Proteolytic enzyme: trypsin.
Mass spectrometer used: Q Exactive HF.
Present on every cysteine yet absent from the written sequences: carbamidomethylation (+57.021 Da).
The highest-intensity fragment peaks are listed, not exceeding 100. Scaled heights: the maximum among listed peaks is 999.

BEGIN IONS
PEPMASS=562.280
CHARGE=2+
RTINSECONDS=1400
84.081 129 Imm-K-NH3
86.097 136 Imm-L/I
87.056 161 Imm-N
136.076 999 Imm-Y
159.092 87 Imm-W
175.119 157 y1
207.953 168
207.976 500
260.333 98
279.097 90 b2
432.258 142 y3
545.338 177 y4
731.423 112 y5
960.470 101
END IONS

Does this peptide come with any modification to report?
Modifications to report: none.

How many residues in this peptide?
A total of 8 residues.

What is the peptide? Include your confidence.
{"YDNWLKER": "99%"}

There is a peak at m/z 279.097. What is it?
m/z 279.097 is labelled b2, which refers to the first 2 residues (YD), charge 1+.

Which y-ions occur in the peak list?
y1, y3, y4 and y5.

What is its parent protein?
Venom protein (A0A646QF81, Hemiscolopendra marginata), residues 158 to 165.

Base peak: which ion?
At m/z 136.076 the ion is Imm-Y, which denotes the immonium ion of tyrosine.